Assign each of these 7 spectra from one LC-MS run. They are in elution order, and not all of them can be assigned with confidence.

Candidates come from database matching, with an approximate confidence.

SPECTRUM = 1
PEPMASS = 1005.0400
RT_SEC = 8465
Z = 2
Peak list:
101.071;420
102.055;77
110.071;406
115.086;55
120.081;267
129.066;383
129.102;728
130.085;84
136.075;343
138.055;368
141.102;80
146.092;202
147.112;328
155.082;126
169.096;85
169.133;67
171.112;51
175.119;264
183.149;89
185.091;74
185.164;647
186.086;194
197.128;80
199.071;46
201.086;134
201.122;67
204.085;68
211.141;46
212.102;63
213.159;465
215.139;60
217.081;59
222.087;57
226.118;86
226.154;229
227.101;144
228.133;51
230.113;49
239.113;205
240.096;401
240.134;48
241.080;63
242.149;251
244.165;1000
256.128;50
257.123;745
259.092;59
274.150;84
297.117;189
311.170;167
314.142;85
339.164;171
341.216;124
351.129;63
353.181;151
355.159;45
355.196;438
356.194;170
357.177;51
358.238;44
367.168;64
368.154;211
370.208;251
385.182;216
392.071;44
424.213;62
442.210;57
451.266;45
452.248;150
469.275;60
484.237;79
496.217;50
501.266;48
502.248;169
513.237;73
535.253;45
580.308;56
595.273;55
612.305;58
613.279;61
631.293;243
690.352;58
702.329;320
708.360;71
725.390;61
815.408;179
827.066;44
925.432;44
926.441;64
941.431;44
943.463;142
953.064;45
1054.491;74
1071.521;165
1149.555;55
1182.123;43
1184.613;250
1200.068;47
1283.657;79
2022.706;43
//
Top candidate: LVAGQQQVLQQLAEEEPK picked at isotope +1
Est. probability: 90%
Chemical formula: C87H146N24O30
Theoretical neutral mass: 2007.0637 Da
Explained intensity: 52%
Organism: Homo sapiens
Residues whose order the peaks leave open: L1-V2, A3-G4
Explained peaks:
  244.165 y2
  257.123 internal-AGQ
  129.102 y1-H2O
  185.164 a2
  213.159 b2
  355.196 y3-H2O
  101.071 immonium Q
  147.112 y1
  702.329 y6
  370.208 internal-LQQ
  1184.613 y10
  631.293 y5
  226.154 y2-H2O
  385.182 internal-QQQ
  815.408 y7
  502.248 y4
  1071.521 y9
  452.248 b5-NH3
  943.463 y8
  341.216 b4
  314.142 internal-GQQ
  130.085 y1-NH3
  484.237 y4-H2O
  102.055 immonium E
  1054.491 y9-NH3
  708.360 b7-NH3
  926.441 y8-NH3
  725.390 b7
  613.279 y5-H2O
  469.275 b5
  580.308 b6-NH3
  228.133 internal-VAG
  451.266 b5-H2O

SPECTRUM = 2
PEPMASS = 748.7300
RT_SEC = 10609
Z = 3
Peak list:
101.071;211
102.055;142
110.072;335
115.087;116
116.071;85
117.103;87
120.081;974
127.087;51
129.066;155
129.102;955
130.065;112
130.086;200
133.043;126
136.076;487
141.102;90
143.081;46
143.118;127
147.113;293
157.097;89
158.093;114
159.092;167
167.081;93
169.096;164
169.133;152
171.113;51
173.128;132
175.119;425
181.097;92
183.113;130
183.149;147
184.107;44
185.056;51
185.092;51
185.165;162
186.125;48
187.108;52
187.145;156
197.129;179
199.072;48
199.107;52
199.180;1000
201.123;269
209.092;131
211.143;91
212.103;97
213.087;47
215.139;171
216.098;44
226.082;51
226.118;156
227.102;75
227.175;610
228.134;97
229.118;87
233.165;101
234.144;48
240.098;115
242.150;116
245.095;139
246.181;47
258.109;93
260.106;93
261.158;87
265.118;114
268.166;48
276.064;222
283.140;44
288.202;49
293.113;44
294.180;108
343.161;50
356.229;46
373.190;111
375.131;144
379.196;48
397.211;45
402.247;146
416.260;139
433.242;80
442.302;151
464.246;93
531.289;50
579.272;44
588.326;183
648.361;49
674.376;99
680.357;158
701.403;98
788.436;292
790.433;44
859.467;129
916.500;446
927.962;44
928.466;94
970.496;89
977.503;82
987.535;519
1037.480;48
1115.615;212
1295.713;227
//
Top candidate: LLVC(+57.02)DLGNPM(+15.99)KAGASLWGGLR
Est. probability: 99%
Chemical formula: C98H162N28O28S2
Theoretical neutral mass: 2243.1555 Da
Precursor mass error: +5.7 ppm
Explained intensity: 35%
Organism: Homo sapiens
Residues whose order the peaks leave open: V3-N8, P9-M10
Explained peaks:
  199.180 a2
  227.175 b2
  987.535 y10
  916.500 y9
  175.119 y1
  788.436 y7
  1295.713 y13-CH4SO
  1115.615 y11
  588.326 y5
  159.092 immonium W
  680.357 y13^2
  402.247 y4
  375.131 internal-VC(+57.02)D
  859.467 y8
  133.043 immonium C(cam)
  158.093 y1-NH3
  373.190 internal-LVC(+57.02)
  701.403 y6
  228.134 internal-GGL
  970.496 y10-NH3
  288.202 y2
  648.361 y13-CH4SO^2
  216.098 internal-GAS

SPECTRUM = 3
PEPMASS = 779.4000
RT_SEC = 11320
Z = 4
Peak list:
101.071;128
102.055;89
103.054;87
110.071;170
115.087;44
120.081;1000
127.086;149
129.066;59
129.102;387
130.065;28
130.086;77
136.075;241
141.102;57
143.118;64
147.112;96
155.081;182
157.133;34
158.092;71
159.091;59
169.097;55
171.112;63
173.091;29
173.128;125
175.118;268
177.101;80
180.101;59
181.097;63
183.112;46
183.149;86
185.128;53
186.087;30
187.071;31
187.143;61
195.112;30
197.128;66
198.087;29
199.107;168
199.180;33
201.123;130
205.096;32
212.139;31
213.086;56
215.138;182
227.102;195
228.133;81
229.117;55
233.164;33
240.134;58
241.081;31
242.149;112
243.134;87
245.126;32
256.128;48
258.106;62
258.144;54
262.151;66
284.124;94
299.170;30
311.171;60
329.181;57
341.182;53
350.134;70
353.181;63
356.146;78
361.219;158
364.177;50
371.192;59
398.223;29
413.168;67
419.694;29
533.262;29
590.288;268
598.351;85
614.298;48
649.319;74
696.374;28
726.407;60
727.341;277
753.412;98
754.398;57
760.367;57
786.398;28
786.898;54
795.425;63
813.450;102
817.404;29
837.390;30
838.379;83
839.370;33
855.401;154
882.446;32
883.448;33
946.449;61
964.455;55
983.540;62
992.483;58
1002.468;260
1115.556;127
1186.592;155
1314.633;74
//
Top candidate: KVQELQSLGFGPEEGSLQALFQHGGDVSR picked at isotope +1
Est. probability: 90%
Chemical formula: C136H213N39O45
Theoretical neutral mass: 3112.5578 Da
Explained intensity: 72%
Organism: Homo sapiens
Residues whose order the peaks leave open: K1-L5, L8-G9, G11-E14, G15-L17, G25-D26
Explained peaks:
  120.081 immonium F
  727.341 y7
  590.288 y6
  175.118 y1
  1002.468 y9
  227.102 internal-PE
  155.081 internal-GP
  215.138 internal-EL-CO
  110.071 immonium H
  199.107 internal-PE-CO
  361.219 y3
  1186.592 y11
  855.401 y8
  127.086 internal-GP-CO
  201.123 internal-SL
  101.071 immonium Q
  1115.556 y10
  173.128 internal-SL-CO
  242.149 internal-LQ
  813.450 b7
  284.124 internal-GPE
  102.055 immonium E
  243.134 internal-EL
  598.351 b5
  838.379 y8-NH3
  228.133 internal-VQ
  177.101 internal-GF-CO
  356.146 internal-PEE
  1314.633 y12
  649.319 y12-NH3^2
  158.092 y1-NH3
  413.168 internal-GPEE
  262.151 y2
  143.118 internal-LG-CO
  795.425 b7-H2O
  171.112 internal-LG
  353.181 internal-QEL-H2O
  258.106 internal-QE
  983.540 b9
  311.171 internal-LQS-H2O
  726.407 b6
  371.192 internal-QEL
  240.134 internal-SLG-H2O
  992.483 y19^2
  329.181 internal-LQS
  258.144 internal-SLG
  786.898 y15^2 13C
  185.128 internal-AL
  364.177 y7^2
  183.112 internal-SL-H2O
  157.133 internal-AL-CO
  245.126 y2-NH3
  205.096 internal-GF
  187.071 internal-EG
  837.390 y8-H2O
  419.694 y8-NH3^2
  398.223 b7-H2O^2
  533.262 y5
  786.398 y15^2

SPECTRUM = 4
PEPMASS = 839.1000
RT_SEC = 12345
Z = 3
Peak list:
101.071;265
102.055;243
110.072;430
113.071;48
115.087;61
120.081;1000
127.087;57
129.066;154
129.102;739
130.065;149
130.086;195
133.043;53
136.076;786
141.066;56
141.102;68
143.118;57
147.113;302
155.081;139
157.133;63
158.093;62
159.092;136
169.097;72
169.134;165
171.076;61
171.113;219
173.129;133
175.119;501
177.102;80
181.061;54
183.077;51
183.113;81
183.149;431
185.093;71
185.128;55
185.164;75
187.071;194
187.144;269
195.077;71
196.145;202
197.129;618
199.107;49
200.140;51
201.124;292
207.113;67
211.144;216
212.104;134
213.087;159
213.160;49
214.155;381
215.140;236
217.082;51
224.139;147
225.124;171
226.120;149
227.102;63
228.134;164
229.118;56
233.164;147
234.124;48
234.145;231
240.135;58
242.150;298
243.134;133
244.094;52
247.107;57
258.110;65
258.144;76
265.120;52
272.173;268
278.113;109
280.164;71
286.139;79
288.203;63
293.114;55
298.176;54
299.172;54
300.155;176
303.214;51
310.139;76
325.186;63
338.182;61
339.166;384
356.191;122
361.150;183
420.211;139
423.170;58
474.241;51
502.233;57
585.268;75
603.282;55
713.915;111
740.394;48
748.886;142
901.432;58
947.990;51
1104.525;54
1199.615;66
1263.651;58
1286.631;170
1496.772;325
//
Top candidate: QLNYTIGEVPISFVDRVYGESK picked at isotope +1
Est. probability: 90%
Chemical formula: C114H176N28O36
Theoretical neutral mass: 2513.2802 Da
Explained intensity: 44%
Organism: Homo sapiens
Residues whose order the peaks leave open: Q1-L2, Y4-T5, I6-V9, P10-I11, F13-Y18, G19-E20
Explained peaks:
  120.081 immonium F
  136.076 immonium Y
  129.102 y1-H2O
  339.166 b3-NH3
  214.155 a2
  1496.772 y13
  147.113 y1
  242.150 b2
  101.071 a1
  102.055 immonium E
  234.145 y2
  130.086 y1-NH3
  300.155 internal-IGE
  225.124 b2-NH3
  1286.631 y11
  224.139 b2-H2O
  748.886 y13^2
  420.211 y4
  356.191 b3
  286.139 internal-GEV
  280.164 internal-PIS-H2O
  1199.615 y10
  338.182 b3-H2O
  901.432 b8-H2O
  502.233 b4-NH3
  603.282 b5-NH3
  298.176 internal-PIS
  947.990 y17^2

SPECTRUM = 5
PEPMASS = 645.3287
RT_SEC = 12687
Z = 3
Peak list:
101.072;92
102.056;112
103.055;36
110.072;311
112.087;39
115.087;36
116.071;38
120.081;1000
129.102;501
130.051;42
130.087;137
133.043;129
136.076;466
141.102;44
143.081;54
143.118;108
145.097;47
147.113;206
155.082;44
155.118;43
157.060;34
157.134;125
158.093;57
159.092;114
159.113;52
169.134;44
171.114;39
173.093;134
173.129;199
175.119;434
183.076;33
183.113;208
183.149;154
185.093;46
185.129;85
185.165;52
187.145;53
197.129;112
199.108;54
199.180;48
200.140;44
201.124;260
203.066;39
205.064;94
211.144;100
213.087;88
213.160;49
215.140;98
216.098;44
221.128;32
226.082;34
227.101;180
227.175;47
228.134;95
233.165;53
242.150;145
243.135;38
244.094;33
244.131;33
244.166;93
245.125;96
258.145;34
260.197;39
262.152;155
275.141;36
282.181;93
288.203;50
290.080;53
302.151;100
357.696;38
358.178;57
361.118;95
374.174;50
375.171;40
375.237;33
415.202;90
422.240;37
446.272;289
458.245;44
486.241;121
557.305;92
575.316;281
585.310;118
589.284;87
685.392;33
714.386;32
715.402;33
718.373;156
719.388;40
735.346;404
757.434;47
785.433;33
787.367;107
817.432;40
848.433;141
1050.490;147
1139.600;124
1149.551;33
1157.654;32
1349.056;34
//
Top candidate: VTVPLM(+15.99)GAVSDLC(+57.02)EALSR
Est. probability: 99%
Chemical formula: C81H140N22O28S2
Theoretical neutral mass: 1932.9649 Da
Precursor mass error: -0.3 ppm
Explained intensity: 36%
Organism: Homo sapiens
Residues whose order the peaks leave open: V1-T2, V3-G7, S10-D11
Explained peaks:
  175.119 y1
  735.346 y6
  446.272 y4
  575.316 y5
  201.124 b2
  183.113 b2-H2O
  173.129 a2
  262.152 y2
  1050.490 y9
  848.433 y7
  133.043 immonium C(cam)
  486.241 internal-PLM(+15.99)GA
  585.310 internal-PLM(+15.99)GAV
  102.056 immonium E
  245.125 y2-NH3
  228.134 internal-GAV
  361.118 internal-C(+57.02)EA
  282.181 b3-H2O
  557.305 y5-H2O
  415.202 internal-PLM(+15.99)G
  358.178 internal-PLM(+15.99)
  158.093 y1-NH3
  375.171 internal-M(+15.99)GAV
  112.087 immonium R-NH3
  258.145 internal-AVS
  375.237 y3
  1149.551 y10
  714.386 b7

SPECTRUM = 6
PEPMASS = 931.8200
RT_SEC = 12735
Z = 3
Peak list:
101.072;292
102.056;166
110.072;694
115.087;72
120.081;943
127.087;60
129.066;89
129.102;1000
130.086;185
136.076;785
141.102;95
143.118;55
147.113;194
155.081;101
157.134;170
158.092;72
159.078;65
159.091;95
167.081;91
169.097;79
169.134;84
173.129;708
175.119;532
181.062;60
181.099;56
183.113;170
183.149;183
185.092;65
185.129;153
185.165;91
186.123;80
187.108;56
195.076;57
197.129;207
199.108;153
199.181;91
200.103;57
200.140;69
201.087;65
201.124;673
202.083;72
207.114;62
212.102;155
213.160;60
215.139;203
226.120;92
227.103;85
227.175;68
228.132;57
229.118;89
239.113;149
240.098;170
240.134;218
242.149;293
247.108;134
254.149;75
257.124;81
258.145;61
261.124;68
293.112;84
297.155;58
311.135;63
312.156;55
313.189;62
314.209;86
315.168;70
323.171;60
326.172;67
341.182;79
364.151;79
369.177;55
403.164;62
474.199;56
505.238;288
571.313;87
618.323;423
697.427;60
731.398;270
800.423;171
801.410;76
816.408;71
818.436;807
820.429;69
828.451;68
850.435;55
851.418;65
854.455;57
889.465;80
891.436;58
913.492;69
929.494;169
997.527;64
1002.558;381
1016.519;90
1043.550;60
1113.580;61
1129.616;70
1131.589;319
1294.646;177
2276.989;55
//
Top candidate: TVLQEKTESLIQ(+0.98)QYEAISLLNSER
Est. probability: 55%
Next best: TVLQEKTESLIQQ(+0.98)YEAISLLNSER 40%
Organism: Homo sapiens
Explained peaks, taking the likeliest candidate:
  818.436 y7
  136.076 immonium Y
  173.129 a2
  201.124 b2
  175.119 y1
  618.323 y5
  1002.558 y9
  1131.589 y10
  242.149 internal-LQ
  101.072 immonium Q
  505.238 y4
  731.398 y6
  240.134 internal-EK-H2O
  1294.646 y11
  800.423 y7-H2O
  157.134 internal-AI-CO
  183.113 b2-H2O
  929.494 b8
  102.056 immonium E
  185.129 internal-AI
  199.181 internal-LI-CO
  185.165 internal-VL-CO
  1016.519 b9
  571.313 b5
  314.209 b3
  293.112 internal-YE
  889.465 y15^2
  364.151 internal-YEA
  801.410 y7-NH3
  158.092 y1-NH3
  202.083 internal-NS
  1129.616 b10
  315.168 internal-LNS
  200.140 internal-LN-CO
  227.175 internal-LI
  201.087 internal-EA
  997.527 y17^2
  1113.580 y10-H2O
  258.145 internal-EK
  213.160 internal-VL
  297.155 internal-LNS-H2O
  228.132 internal-LN

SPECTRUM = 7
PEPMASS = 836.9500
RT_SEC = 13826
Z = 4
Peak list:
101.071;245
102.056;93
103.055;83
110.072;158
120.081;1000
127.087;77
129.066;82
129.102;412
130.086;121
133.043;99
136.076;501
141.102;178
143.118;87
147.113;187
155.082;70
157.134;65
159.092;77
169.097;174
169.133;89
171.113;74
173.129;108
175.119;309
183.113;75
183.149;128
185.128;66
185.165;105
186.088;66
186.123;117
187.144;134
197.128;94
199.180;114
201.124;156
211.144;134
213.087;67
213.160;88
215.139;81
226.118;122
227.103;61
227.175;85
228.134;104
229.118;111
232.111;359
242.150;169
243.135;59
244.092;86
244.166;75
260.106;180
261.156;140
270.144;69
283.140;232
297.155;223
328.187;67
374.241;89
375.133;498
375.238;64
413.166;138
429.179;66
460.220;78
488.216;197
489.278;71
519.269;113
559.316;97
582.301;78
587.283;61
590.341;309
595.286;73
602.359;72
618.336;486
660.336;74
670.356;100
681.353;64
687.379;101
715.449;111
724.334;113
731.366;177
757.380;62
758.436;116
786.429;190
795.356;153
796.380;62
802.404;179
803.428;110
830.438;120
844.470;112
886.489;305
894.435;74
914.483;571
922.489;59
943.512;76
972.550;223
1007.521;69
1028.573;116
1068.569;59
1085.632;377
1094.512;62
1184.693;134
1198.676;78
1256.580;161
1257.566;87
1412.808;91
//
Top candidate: RFQSVPAQPGQTSPLLQYFGILLDQGQLNK picked at isotope +1
Est. probability: 85%
Next best: none of these 15%
Chemical formula: C152H239N41O44
Theoretical neutral mass: 3342.7725 Da
Explained intensity: 41%
Organism: Homo sapiens
Residues whose order the peaks leave open: R1-S4, P6-A7, P9-G10, Q11-F19, G20-I21, G26-Q27
Explained peaks:
  120.081 immonium F
  914.483 b8
  136.076 immonium Y
  618.336 b5
  129.102 y1-H2O
  590.341 a5
  886.489 a8
  101.071 immonium Q
  283.140 internal-QPG
  297.155 internal-PAQ
  786.429 b7
  147.113 y1
  802.404 y7
  261.156 y2
  130.086 y1-NH3
  1028.573 y9
  758.436 a7
  519.269 b4
  687.379 y6
  670.356 y6-NH3
  559.316 y5
  374.241 y3
  1198.676 y11
  1068.569 b10

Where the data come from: Organism(s): Homo sapiens. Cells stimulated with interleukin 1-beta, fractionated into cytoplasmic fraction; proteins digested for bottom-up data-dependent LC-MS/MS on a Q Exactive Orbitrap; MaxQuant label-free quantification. Conditions of this sample: strain: HUVEC (primary human umbilical vein endothelial cells); material: endothelial cells; treatment: interleukin 1-beta; extract: cytoplasmic fraction; method: Q Exactive, data-dependent acquisition, label-free. The proteins underwent trypsin digestion. The method of fragmentation was HCD.